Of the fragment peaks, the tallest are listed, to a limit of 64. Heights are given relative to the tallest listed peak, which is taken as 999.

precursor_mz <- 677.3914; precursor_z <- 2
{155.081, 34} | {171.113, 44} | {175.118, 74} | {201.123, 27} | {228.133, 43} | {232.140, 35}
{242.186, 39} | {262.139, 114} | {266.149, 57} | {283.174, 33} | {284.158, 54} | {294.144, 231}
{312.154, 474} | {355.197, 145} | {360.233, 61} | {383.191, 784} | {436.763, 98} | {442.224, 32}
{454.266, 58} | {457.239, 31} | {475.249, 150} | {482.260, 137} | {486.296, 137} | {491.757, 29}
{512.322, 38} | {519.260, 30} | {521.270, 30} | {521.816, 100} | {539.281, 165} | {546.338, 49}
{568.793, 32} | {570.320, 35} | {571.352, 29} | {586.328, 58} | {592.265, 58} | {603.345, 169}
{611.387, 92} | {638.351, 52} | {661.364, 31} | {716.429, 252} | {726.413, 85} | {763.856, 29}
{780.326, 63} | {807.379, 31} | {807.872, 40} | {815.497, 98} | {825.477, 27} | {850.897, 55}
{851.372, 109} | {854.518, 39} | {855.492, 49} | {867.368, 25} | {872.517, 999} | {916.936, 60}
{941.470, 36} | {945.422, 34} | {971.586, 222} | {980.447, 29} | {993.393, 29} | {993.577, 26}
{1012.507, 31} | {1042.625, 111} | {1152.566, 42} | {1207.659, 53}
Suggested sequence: [Gln->pyro-Glu]-QTVAVGVIKNVDK (99%)
Mods: cyclisation to pyroglutamate on the N-terminus | Chemical formula: C60H104N16O19 | Precursor error: +1.4 ppm | Explained intensity: 76% | Bonds covered: 11 of 12
Peaks accounted for:
ion	m/z
internal-VA	171.113
internal-TV	201.123
internal-AVG	228.133
internal-IK	242.186
y2	262.139
a3	284.158
b3-H2O	294.144
b3	312.154
a4	355.197
b4	383.191
y8++	436.763
a5	454.266
y4-H2O	457.239
y4	475.249
b5	482.260
y9++	486.296
b6-H2O	521.270
y10++	521.816
b6	539.281
y11++	571.352
y5	603.345
b7	638.351
y6	716.429
y7	815.497
y8-NH3	855.492
y8	872.517
y9	971.586
b10	993.577
y10	1042.625
b12	1207.659

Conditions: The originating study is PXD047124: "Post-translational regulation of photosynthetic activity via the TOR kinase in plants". Sample origin: Nicotiana benthamiana. Experimental condition: material: leaf; treatment: vehicle (DMSO). The sample was digested using trypsin. Instrument = Q Exactive; fragmentation = HCD.